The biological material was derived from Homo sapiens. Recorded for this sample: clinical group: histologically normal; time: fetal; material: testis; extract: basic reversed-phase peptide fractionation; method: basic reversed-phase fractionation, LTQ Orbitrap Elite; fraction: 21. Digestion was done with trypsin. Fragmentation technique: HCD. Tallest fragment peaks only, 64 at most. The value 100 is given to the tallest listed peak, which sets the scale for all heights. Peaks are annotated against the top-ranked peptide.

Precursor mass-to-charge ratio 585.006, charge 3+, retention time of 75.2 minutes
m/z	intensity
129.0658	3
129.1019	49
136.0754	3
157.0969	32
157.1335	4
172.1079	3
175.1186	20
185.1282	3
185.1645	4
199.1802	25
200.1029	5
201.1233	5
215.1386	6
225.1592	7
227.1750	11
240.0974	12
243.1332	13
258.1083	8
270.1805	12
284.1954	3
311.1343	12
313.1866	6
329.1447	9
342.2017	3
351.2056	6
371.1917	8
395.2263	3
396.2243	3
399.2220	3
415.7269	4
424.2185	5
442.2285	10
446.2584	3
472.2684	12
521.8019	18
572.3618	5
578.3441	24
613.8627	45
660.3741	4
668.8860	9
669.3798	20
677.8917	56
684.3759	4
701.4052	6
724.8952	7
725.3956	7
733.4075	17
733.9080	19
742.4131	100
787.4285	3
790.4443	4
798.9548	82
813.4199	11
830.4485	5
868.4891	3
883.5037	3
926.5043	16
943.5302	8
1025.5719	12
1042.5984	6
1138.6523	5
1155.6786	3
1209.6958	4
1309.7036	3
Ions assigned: a1 at 129.1019 | b1 at 157.0969 | internal-AL-CO at 157.1335 | internal-QA-CO at 172.1079 | y1 at 175.1186 | internal-AL at 185.1282 | internal-QA at 200.1029 | internal-LE-CO at 215.1386 | internal-EQ-H2O at 240.0974 | internal-LE at 243.1332 | internal-EQ at 258.1083 | b2 at 270.1805 | internal-ALV at 284.1954 | internal-EQA-H2O at 311.1343 | internal-QAL at 313.1866 | internal-EQA at 329.1447 | y5-H2O++ at 342.2017 | y5++ at 351.2056 | internal-LEQ at 371.1917 | b3 at 399.2220 | y6++ at 415.7269 | internal-LEQA at 442.2285 | y7++ at 472.2684 | y8++ at 521.8019 | y4 at 572.3618 | y9++ at 578.3441 | y10++ at 613.8627 | y11-H2O++ at 668.8860 | y11-NH3++ at 669.3798 | y11++ at 677.8917 | y5-NH3 at 684.3759 | y5 at 701.4052 | y12-H2O++ at 733.4075 | y12-H2O++ M+1 at 733.9080 | y12++ at 742.4131 | y13-NH3++ at 790.4443 | y13++ at 798.9548 | y6-NH3 at 813.4199 | y6 at 830.4485 | y7-NH3 at 926.5043 | y7 at 943.5302 | y8-NH3 at 1025.5719 | y8 at 1042.5984 | y9-NH3 at 1138.6523 | y9 at 1155.6786 | y10-NH3 at 1209.6958 | b11 at 1309.7036
Best match: [Carbamyl]-LLEQALVIEEQLRR (confident, 99%)
Formula: C76H133N23O24 | Explained intensity: 88% | Cleavages seen: 12 of 13 | Observed mass: 1751.996 Da